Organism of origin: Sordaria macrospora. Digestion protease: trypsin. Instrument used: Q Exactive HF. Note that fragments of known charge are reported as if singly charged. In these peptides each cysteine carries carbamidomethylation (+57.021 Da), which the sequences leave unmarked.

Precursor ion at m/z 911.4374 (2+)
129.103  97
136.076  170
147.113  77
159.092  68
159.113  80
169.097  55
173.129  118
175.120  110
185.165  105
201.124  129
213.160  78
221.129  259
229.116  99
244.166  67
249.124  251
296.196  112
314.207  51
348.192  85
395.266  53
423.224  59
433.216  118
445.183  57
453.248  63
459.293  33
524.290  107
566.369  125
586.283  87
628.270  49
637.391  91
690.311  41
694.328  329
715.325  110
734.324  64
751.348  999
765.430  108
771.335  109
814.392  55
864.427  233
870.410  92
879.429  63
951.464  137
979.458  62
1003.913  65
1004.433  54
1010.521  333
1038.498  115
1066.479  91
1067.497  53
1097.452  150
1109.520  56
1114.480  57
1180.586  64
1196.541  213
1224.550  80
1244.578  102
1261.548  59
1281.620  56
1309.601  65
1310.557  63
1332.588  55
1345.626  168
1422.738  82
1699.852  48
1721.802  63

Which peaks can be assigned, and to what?
147.113 is y1 +K | 423.224 is y3 +FE | 586.283 is y4 +Y | 715.325 is y5 +E | 814.392 is y6 +V | 1010.521 is y8 +PV | 1244.578 is y10 +SM(ox) | 1345.626 is y11 +T | 249.124 is b2 +TF | 348.192 is b3 +V | 129.103 is y1-H2O | 1180.586 is y10-CH4SO | 221.129 is a2 | 879.429 is precursor-CH4SO++ | 296.196 is int PVV | 136.076 is Y immonium

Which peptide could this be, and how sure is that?
TFVETSM(ox)PVVEYFEK (secure, 99%)

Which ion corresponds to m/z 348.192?
m/z 348.192 = b3; the first 3 residues (TFV), charge 1+.

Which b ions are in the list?
b2 and b3.

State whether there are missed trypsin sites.
Zero missed sites.